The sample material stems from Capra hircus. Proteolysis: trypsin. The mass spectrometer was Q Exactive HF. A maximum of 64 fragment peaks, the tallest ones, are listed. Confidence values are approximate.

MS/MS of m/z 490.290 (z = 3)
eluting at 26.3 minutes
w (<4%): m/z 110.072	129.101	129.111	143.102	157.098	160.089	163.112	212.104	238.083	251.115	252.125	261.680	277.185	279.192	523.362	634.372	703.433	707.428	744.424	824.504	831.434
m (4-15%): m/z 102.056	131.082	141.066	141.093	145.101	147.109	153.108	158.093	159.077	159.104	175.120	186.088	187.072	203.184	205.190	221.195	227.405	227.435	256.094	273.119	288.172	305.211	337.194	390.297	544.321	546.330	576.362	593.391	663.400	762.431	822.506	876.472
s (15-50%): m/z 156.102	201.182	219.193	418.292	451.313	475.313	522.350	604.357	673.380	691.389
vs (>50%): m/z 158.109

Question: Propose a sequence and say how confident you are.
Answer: (itraq8)-LGESANAAK(itraq8)
Assignment confidence: 99%

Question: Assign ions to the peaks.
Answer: E immonium at 102.056, y2²⁺ at 261.680, int SAN at 273.119, whole tag at 305.211, a1 at 390.297, b1 at 418.292, y1 at 451.313, b2 at 475.313, y2 at 522.350, a3 at 576.362, y3 at 593.391, b3 at 604.357, b4-H2O at 673.380, b4 at 691.389, y4 at 707.428, b5-H2O at 744.424, b5 at 762.431, b6 at 876.472

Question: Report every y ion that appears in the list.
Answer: y1, y2, y3 and y4.

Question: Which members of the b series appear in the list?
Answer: b1, b2, b3, b4, b5 and b6.

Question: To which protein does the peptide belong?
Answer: Sideroflexin-1 (A0A8C2P637), residues 239 to 247 (other genes whose proteins hold it: 7).